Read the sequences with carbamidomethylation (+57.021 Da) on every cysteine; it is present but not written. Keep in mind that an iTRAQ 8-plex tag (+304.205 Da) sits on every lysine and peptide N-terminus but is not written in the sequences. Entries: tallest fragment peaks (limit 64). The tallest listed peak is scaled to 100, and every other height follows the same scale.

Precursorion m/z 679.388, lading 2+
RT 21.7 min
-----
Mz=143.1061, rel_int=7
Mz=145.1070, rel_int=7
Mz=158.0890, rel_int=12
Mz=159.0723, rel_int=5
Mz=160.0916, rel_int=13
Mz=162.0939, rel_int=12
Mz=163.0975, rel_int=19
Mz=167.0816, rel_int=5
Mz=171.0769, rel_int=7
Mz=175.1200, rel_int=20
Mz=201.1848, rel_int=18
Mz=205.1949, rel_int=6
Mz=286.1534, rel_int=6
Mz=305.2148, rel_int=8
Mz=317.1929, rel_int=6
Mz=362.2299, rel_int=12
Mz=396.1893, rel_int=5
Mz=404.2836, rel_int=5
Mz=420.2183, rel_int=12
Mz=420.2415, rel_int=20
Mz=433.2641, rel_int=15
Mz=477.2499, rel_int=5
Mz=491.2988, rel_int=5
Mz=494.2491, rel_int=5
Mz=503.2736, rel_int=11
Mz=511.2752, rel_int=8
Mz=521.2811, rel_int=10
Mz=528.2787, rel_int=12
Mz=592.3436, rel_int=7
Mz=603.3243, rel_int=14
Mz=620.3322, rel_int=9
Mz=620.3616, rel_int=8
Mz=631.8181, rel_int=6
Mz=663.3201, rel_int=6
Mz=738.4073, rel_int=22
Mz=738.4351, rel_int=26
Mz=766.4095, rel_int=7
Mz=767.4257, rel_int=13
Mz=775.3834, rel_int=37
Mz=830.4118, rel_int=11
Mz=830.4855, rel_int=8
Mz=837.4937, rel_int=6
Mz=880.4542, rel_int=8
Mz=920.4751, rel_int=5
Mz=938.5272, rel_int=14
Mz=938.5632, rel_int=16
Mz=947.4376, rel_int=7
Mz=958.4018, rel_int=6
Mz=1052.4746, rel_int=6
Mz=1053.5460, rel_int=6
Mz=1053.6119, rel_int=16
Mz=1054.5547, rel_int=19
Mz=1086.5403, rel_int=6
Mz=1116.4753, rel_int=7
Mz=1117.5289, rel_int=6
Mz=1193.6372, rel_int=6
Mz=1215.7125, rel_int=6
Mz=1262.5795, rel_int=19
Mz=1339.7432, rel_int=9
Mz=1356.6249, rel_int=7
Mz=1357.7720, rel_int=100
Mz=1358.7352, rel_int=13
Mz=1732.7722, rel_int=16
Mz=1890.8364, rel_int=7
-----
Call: DTVPLPAGGAR
Match probability: 0.99
Chemical formula: C52[13C]7H100N17[15N]O18
Calculated monoisotopic mass: 1356.7668 Da
Share of listed intensity explained: 32%
Species: Felis catus
Observed mass: 1356.761 Da
Residues whose order the peaks leave open: P4-L5, P6-A10
Marked peaks:
y_1+: 175.12
y_3-NH3+: 286.15
whole tag: 305.21
b_1+: 420.24
b_2-H2O+: 503.27
b_2+: 521.28
y_6+: 528.28
b_3+: 620.36
y_8+: 738.44
b_5+: 830.49
y_9+: 837.49
y_10+: 938.53
precursor+: 1357.77

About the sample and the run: In terms of species, the sample is from Felis catus. The proteins were cleaved with trypsin. Instrument: TripleTOF 5600.